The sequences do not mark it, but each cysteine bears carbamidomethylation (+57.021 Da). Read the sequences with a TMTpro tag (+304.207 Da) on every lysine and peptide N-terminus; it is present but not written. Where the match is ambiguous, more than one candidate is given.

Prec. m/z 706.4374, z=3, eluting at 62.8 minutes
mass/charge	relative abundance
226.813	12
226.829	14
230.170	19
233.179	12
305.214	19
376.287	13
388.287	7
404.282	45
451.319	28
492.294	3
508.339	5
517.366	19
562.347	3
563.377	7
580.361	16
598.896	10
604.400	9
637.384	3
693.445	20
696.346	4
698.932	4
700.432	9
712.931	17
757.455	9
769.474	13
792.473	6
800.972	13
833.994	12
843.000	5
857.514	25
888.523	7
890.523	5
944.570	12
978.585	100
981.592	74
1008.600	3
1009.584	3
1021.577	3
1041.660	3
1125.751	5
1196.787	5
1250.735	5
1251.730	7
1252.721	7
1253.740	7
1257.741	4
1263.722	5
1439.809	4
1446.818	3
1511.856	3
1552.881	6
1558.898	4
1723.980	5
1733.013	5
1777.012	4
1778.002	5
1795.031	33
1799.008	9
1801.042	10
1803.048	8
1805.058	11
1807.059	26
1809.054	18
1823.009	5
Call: VLSTSEAKLEK
Probability: 65%
Not ruled out: VLSTSEAKIEK (35%)
The sequence fits with Ile and with Leu.
Ions assigned for the first candidate:
b_1: 404.282
y_1: 451.319
y_10++: 857.514
y_3: 693.445
cleaved tag: 305.214
b_2: 517.366
b_8++: 712.931
y_2: 580.361
y_9++: 800.972
a_1: 376.287
b_9++: 769.474
b_10++: 833.994
y_5++: 598.896
prec-H2O+++: 700.432
b_3: 604.400
y_8++: 757.455
y_4++: 563.377
b_5: 792.473
y_4: 1125.751
y_5: 1196.787
y_2-H2O: 562.347

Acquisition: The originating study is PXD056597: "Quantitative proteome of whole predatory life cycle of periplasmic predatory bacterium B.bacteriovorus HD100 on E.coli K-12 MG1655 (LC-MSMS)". The sample is from Bdellovibrio bacteriovorus HD100. Recorded for this sample: strain: HD100 and K-12 MG1655; material: cell pellet; genotype: wild type; medium: Ca/HEPES buffer. The protease here was trypsin. The mass spectrometer used for acquisition was Orbitrap Fusion Lumos.